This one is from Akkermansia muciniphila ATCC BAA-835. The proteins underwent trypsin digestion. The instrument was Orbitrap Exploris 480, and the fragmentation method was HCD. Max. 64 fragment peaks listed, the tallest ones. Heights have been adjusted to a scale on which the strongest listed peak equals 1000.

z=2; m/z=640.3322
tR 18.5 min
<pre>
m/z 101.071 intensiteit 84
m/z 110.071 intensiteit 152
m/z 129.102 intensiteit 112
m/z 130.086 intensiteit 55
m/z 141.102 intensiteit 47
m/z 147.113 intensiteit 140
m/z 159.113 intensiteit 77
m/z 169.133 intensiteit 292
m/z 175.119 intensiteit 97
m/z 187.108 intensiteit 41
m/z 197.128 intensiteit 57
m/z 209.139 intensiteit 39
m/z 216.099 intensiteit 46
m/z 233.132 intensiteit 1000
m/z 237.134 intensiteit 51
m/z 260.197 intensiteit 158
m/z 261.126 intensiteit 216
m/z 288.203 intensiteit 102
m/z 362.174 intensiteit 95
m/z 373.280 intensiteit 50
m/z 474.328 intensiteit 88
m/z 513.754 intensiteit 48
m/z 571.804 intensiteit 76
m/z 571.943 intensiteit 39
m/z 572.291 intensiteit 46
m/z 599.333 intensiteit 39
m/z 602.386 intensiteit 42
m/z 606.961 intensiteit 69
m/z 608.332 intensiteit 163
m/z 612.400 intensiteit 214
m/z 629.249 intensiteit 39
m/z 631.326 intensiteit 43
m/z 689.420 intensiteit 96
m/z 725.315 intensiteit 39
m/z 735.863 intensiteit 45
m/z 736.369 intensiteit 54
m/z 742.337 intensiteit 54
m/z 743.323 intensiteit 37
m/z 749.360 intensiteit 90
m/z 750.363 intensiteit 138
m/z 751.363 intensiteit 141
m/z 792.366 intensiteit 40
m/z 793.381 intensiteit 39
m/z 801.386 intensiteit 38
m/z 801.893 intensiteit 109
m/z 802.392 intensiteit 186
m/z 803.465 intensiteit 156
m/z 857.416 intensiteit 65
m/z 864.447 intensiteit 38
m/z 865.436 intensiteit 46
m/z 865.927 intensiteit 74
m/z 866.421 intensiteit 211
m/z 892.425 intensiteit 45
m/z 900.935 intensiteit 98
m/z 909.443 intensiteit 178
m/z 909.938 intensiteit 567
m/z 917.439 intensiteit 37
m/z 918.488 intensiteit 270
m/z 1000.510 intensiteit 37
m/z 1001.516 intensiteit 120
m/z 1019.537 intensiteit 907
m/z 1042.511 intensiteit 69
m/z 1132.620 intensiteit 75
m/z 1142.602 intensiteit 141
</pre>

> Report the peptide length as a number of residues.
A total of 11 residues.

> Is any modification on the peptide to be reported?
Yes, it bears oxidation on M1.

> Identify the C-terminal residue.
K, lysine.

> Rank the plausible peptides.
* M[+15.9949]ITDNSQTILK [0.99]

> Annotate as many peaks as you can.
147.11,y1
260.20,y2
373.28,y3
474.33,y4
602.39,y5
689.42,y6
803.47,y7
918.49,y8
1019.54,y9
1132.62,y10
261.13,b2
362.17,b3
129.10,y1-H2O
130.09,y1-NH3
1001.52,y9-H2O
197.13,b2-CH4SO
742.34,b7-CH4SO
233.13,a2
608.33,precursor-CH4SO++
631.33,precursor-H2O++
216.10,internal-SQ
101.07,immonium Q

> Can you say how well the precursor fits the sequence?
The deviation from the calculated m/z of 640.3318 is +0.7 ppm.

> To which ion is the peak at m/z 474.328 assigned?
At m/z 474.328: y4, corresponding to the last 4 residues (TILK), charge 1+.

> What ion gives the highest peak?
The peak at m/z 233.132 is the ion a2, which here means the first 2 residues (MI), charge 1+, minus CO.